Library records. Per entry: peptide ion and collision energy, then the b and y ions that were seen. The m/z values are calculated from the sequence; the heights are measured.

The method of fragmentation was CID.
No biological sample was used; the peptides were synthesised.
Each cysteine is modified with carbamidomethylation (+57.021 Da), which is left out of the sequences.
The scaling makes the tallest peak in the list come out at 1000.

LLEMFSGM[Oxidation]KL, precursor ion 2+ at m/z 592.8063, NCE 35
227.175:360 b(2); 260.197:91 y(2); 276.147:16 y(5)++; 349.681:22 y(6)++; 356.218:286 b(3)
407.232:31 y(3); 464.254:238 y(4); 479.722:147 y(8)++; 487.258:191 b(4); 527.259:293 b(9)++
536.264:103 y(9)++; 551.286:495 y(5); 634.327:265 b(5); 698.354:517 y(6); 721.359:115 b(6)
778.380:23 b(7); 829.395:508 y(7); 925.416:207 b(8); 958.437:1000 y(8); 1053.511:147 b(9)
1071.521:54 y(9)

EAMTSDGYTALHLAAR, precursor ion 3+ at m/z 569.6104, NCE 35
175.119:2 y(1); 201.087:10 b(2); 246.156:6 y(2); 284.172:11 y(5)++; 317.193:4 y(3)
332.127:8 b(3); 340.714:12 y(6)++; 376.232:40 y(7)++; 426.756:55 y(8)++; 430.277:14 y(4)
433.175:6 b(4); 508.288:32 y(9)++; 520.207:8 b(5); 536.799:112 y(10)++; 567.336:1 y(5)
594.312:275 y(11)++; 635.234:3 b(6); 637.828:1000 y(12)++; 680.420:8 y(6); 688.352:587 y(13)++
692.256:7 b(7); 695.819:1 b(13)++; 731.338:1 b(14)++; 751.457:2 y(7); 753.872:161 y(14)++
766.856:3 b(15)++; 789.391:7 y(15)++; 852.505:2 y(8); 855.319:1 b(8); 956.367:1 b(9)
1027.404:1 b(10); 1187.617:1 y(11); 1277.547:1 b(12)

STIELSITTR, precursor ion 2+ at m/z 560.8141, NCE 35
175.119:100 y(1); 189.087:72 b(2); 276.167:122 y(2); 289.169:16 y(5)++; 302.171:44 b(3)
377.214:898 y(3); 410.232:11 y(7)++; 431.214:273 b(4); 466.774:506 y(8)++; 490.298:831 y(4)
517.298:91 y(9)++; 544.298:571 b(5); 577.330:1000 y(5); 631.330:419 b(6); 690.414:458 y(6)
744.414:362 b(7); 819.457:431 y(7); 845.461:79 b(8); 932.541:220 y(8); 946.509:56 b(9)

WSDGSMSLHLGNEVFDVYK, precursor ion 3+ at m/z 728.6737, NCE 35
262.639:1 y(4)++; 274.119:42 b(2); 310.176:13 y(2); 336.174:3 y(5)++; 385.708:7 y(6)++
389.146:9 b(3); 409.245:28 y(3); 446.167:9 b(4); 450.229:7 y(7)++; 501.211:15 b(9)++
507.251:2 y(8)++; 524.271:17 y(4); 533.199:9 b(5); 557.753:17 b(10)++; 586.264:5 b(11)++
592.303:15 y(10)++; 643.285:23 b(12)++; 660.833:103 y(11)++; 664.240:19 b(6); 671.340:85 y(5)
707.806:83 b(13)++; 717.375:700 y(12)++; 757.341:17 b(14)++; 760.891:194 y(13)++; 770.408:54 y(6)
826.411:196 y(14)++; 864.356:6 b(8); 869.927:62 y(15)++; 888.388:33 b(16)++; 898.438:258 y(16)++
899.451:45 y(7); 937.923:21 b(17)++; 955.951:1000 y(17)++; 999.467:493 y(18)++; 1001.415:26 b(9)
1013.494:36 y(8); 1019.454:39 b(18)++; 1070.515:64 y(9); 1114.499:4 b(10); 1171.520:7 b(11)
1183.599:32 y(10); 1285.563:1 b(12); 1320.658:7 y(11); 1433.742:2 y(12); 1513.674:1 b(14)
1520.774:1 y(13)